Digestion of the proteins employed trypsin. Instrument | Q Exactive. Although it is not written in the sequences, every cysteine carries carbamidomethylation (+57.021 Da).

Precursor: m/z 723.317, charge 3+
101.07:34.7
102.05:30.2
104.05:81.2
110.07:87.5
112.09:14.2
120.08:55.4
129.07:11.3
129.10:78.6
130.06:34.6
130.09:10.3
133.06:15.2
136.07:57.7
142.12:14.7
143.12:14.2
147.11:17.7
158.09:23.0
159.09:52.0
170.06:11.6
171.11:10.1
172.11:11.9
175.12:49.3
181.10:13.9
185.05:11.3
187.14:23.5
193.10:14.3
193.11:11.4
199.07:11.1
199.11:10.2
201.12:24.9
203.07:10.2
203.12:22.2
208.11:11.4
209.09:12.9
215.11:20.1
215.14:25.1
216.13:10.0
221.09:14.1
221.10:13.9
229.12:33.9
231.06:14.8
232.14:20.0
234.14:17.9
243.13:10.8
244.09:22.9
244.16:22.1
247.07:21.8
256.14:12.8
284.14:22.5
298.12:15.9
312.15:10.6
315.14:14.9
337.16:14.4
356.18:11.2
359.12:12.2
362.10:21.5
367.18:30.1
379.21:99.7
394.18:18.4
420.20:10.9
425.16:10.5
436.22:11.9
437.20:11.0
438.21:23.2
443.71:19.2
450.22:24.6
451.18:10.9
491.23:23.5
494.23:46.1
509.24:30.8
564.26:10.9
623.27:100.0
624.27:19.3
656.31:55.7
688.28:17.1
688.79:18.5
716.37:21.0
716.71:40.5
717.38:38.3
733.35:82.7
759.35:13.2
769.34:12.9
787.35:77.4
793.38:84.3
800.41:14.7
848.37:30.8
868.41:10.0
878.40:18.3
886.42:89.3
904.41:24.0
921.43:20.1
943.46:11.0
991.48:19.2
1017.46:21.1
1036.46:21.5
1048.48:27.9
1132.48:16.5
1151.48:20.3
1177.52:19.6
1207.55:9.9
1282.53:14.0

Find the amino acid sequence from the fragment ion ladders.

Charge 3+ and m/z 723.317 put the neutral mass of the precursor at 2166.929 Da.

y series, C-terminal end first, starting from the mass of water plus a proton (19.018):
y1 175.12: +156.10 = R
y2 232.14: +57.02 = G
y3 379.21: +147.07 = F
y4 494.23: +115.02 = D
y5 623.27: +129.04 = E
y7 793.38: +170.11 = a gap (could be A + V, or G + L/I, in either order)
y8 921.43: +128.05 = Q
y9 1036.46: +115.03 = D
y10 1151.48: +115.02 = D
y11 1282.53: +131.05 = M
What is left from the last y ion to MH+: 885.41 = an unresolved gap

The b series goes from the N-terminus, and its starting value is a proton (1.007):
b ion 129.07: +128.06 = a gap (could be Q, or A + G, in either order)
b ion 337.16: +208.09 = a gap (could be A + H, in either order)
b ion 438.21: +101.05 = T
b ion 509.24: +71.03 = A
b ion 656.31: +147.07 = F
b ion 787.35: +131.04 = M
b ion 886.42: +99.07 = V
b ion 1017.46: +131.04 = M
b ion 1132.48: +115.02 = D

Reading, N- to C-terminus: (128.06 Da)(208.09 Da)TAFMVMDDQ(170.11 Da)EDFGR (unresolved stretches are given as masses).

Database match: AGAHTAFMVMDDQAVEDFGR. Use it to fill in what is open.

Gap 128.06 -> AG (128.059)
Gap 208.09 -> AH (208.096)
Gap 170.11 -> AV (170.106)
Total: 2166.946 Da calculated, 2166.929 Da from the precursor.

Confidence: highly likely
Explained peaks:
y1	175.12
y2	232.14
y3	379.21
y4	494.23
y5	623.27
y7	793.38
y8	921.43
y9	1036.46
y10	1151.48
y11	1282.53
b2	129.07
b4	337.16
b5	438.21
b6	509.24
b7	656.31
b8	787.35
b8^2	394.18
b9	886.42
b9^2	443.71
b10	1017.46
b11	1132.48
b13^2	688.28
y1-17	158.09
y2-17	215.11
y8-17	904.41
b5-18	420.20
b6-18	491.23
b8-18	769.34
b9-18	868.41
a2	101.07
a3	172.11
a8	759.35
int. AV-28	143.12
int. AV	171.11
int. VE-28	201.12
int. DD-28	203.07
int. VE	229.12
int. DD	231.06
int. DQ	244.09
int. MD	247.07
int. DDQ	359.12
int. MDD	362.10
imm. E	102.05
imm. M	104.05
imm. H	110.07
imm. R-17	112.09
imm. F	120.08
b13^2 M+1	688.79